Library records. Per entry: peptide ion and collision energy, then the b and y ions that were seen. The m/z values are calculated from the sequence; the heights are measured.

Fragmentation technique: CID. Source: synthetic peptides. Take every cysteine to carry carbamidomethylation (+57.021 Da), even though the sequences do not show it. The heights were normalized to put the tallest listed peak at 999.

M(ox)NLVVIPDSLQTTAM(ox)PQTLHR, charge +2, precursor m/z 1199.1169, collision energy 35
[375.17,63] [b3]
[474.24,79] [b4]
[526.31,32] [y4]
[573.31,127] [b5]
[654.37,16] [y5]
[686.39,143] [b6]
[751.42,444] [y6]
[856.43,111] [y15^2]
[898.47,174] [b8]
[912.97,159] [y16^2]
[962.50,95] [y17^2]
[969.49,79] [y8]
[985.50,32] [b9]
[1012.04,63] [y18^2]
[1068.58,79] [y19^2]
[1070.54,79] [y9]
[1098.59,48] [b10]
[1112.06,32] [b20^2]
[1125.60,63] [y20^2]
[1171.59,159] [y10]
[1226.64,32] [b11]
[1299.65,79] [y11]
[1327.69,16] [b12]
[1412.73,32] [y12]
[1428.74,16] [b13]
[1499.76,238] [y13]
[1614.79,16] [y14]
[1646.81,111] [b15]
[1711.84,999] [y15]
[1824.93,190] [y16]
[1924.00,95] [y17]

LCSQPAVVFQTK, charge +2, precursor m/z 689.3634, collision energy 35
[248.16,20] [y2]
[274.12,190] [b2]
[361.15,30] [b3]
[376.22,50] [y3]
[445.26,30] [y8^2]
[489.21,170] [b4]
[509.29,10] [y9^2]
[523.29,220] [y4]
[552.81,20] [y10^2]
[586.27,20] [b5]
[622.36,290] [y5]
[632.82,110] [y11^2]
[657.30,170] [b6]
[721.42,90] [y6]
[756.37,130] [b7]
[792.46,50] [y7]
[855.44,110] [b8]
[889.51,999] [y8]
[1002.51,40] [b9]
[1017.57,90] [y9]
[1104.60,440] [y10]
[1130.57,40] [b10]
[1231.61,30] [b11]

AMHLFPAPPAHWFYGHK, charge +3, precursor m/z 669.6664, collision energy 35
[340.14,225] [b3]
[341.19,54] [y3]
[433.22,32] [b8^2]
[453.23,225] [b4]
[487.74,64] [y7^2]
[504.26,21] [y4]
[517.27,21] [b10^2]
[523.25,11] [y8^2]
[571.78,43] [y9^2]
[585.80,86] [b11^2]
[600.30,451] [b5]
[620.31,956] [y10^2]
[651.32,193] [y5]
[655.83,54] [y11^2]
[678.84,11] [b12^2]
[697.35,21] [b6]
[704.35,999] [y12^2]
[752.37,32] [b13^2]
[768.39,258] [b7]
[777.89,923] [y13^2]
[834.43,419] [y14^2]
[837.40,129] [y6]
[862.41,43] [b15^2]
[902.96,107] [y15^2]
[930.94,97] [b16^2]
[974.46,43] [y7]
[1033.53,54] [b10]
[1045.50,21] [y8]
[1142.55,64] [y9]
[1239.61,43] [y10]

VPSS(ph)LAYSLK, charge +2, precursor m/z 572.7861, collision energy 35
[197.13,40] [b2]
[260.20,20] [y2]
[284.16,10] [b3]
[347.23,100] [y3]
[347.71,20] [y6^2]
[451.16,20] [b4]
[474.73,190] [y8^2]
[510.29,110] [y4]
[523.25,999] [y9^2]
[564.24,80] [b5]
[581.33,110] [y5]
[635.28,20] [b6]
[694.41,60] [y6]
[798.34,20] [b7]
[861.41,30] [y7]
[948.44,110] [y8]
[1045.50,40] [y9]

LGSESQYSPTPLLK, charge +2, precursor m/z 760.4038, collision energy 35
[258.14,20] [b3]
[260.20,60] [y2]
[373.28,20] [y3]
[387.19,60] [b4]
[470.33,599] [y4]
[474.22,40] [b5]
[523.80,10] [y9^2]
[567.31,100] [y10^2]
[571.38,100] [y5]
[602.28,120] [b6]
[631.83,30] [y11^2]
[668.43,749] [y6]
[675.35,80] [y12^2]
[703.86,50] [y13^2]
[755.47,30] [y7]
[765.34,20] [b7]
[852.37,160] [b8]
[918.53,999] [y8]
[949.43,20] [b9]
[1046.59,280] [y9]
[1050.47,210] [b10]
[1133.62,430] [y10]
[1260.61,90] [b12]
[1262.66,40] [y11]
[1373.69,160] [b13]
[1406.72,20] [y13]

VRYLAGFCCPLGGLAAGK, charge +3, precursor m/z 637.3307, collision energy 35
[204.13,51] [y2]
[275.17,38] [y3]
[346.21,38] [y4]
[392.24,379] [y9^2]
[404.23,63] [b7^2]
[459.29,13] [y5]
[472.26,240] [y10^2]
[484.24,190] [b8^2]
[516.31,101] [y6]
[532.32,51] [b4]
[552.27,303] [y11^2]
[564.26,632] [b9^2]
[573.34,379] [y7]
[603.36,101] [b5]
[612.79,76] [b10^2]
[625.80,89] [y12^2]
[654.32,76] [y13^2]
[660.38,76] [b6]
[669.33,266] [b11^2]
[686.42,76] [y8]
[689.83,25] [y14^2]
[697.84,114] [b12^2]
[726.35,25] [b13^2]
[782.89,38] [b14^2]
[783.47,999] [y9]
[807.45,164] [b7]
[818.41,114] [b15^2]
[827.91,25] [y16^2]
[853.93,202] [b16^2]
[882.44,38] [b17^2]
[943.50,240] [y10]
[967.48,114] [b8]
[1103.53,38] [y11]
[1127.51,139] [b9]

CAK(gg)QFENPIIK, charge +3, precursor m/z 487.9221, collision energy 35
[147.11,110] [y1]
[187.14,60] [y3^2]
[232.08,100] [b2]
[235.67,80] [y4^2]
[237.61,30] [b3^2]
[260.20,180] [y2]
[292.69,440] [y5^2]
[301.64,250] [b4^2]
[357.21,140] [y6^2]
[373.28,90] [y3]
[375.17,240] [b5^2]
[430.75,679] [y7^2]
[439.69,589] [b6^2]
[470.33,889] [y4]
[474.21,270] [b3]
[494.78,30] [y8^2]
[496.72,160] [b7^2]
[545.24,150] [b8^2]
[584.38,999] [y5]
[601.78,250] [b9^2]
[602.27,240] [b4]
[615.85,400] [y9^2]
[651.36,50] [y10^2]
[658.33,360] [b10^2]
[713.42,589] [y6]
[749.34,60] [b5]
[860.49,350] [y7]
[878.38,50] [b6]
[992.43,10] [b7]

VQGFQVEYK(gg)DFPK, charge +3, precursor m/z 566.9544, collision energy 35
[228.13,100] [b2]
[244.17,50] [y2]
[285.16,10] [b3]
[391.23,70] [y3]
[432.22,30] [b4]
[456.23,80] [y6^2]
[506.26,50] [y4]
[520.76,40] [y7^2]
[560.28,20] [b5]
[634.32,40] [y9^2]
[654.81,40] [b10^2]
[659.35,30] [b6]
[707.85,50] [y10^2]
[728.35,20] [b11^2]
[736.36,999] [y11^2]
[748.40,50] [y5]
[788.39,30] [b7]
[800.39,100] [y12^2]
[911.46,80] [y6]
[1040.50,40] [y7]
[1139.57,20] [y8]